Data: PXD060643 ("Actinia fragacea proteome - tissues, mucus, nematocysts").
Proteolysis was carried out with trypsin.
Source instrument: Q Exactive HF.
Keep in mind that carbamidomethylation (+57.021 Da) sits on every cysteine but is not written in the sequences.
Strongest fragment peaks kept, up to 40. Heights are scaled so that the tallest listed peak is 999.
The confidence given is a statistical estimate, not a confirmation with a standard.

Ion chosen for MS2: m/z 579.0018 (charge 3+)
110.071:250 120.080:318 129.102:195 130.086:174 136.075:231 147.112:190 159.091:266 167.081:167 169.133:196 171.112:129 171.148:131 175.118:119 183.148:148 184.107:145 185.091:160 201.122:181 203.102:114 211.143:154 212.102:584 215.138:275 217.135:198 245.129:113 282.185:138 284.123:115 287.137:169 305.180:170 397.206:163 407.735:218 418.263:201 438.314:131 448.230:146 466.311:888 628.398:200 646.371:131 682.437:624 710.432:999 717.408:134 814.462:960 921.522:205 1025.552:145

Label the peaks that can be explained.
147.112 y1, 305.180 y3, 418.263 y4, 646.371 y6, 717.408 y7, 814.462 y8, 407.735 y8++, 1025.552 y10, 466.311 b4, 282.185 b5++, 710.432 b6, 921.522 b8, 129.102 y1-H2O, 130.086 y1-NH3, 201.122 y4-NH3++, 175.118 b3-H2O++, 438.314 a4, 682.437 a6, 171.112 internal-IG, 183.148 internal-PL-CO, 184.107 internal-PN-CO, 211.143 internal-PL, 212.102 internal-PN, 245.129 internal-PF, 284.123 internal-PAD, 397.206 internal-PADL, 120.080 imm(F)

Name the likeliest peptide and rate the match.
{"RPLVPFPNPADLIGTK": "99%"}

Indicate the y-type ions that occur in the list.
y1, y3, y4, y6, y7, y8 and y10.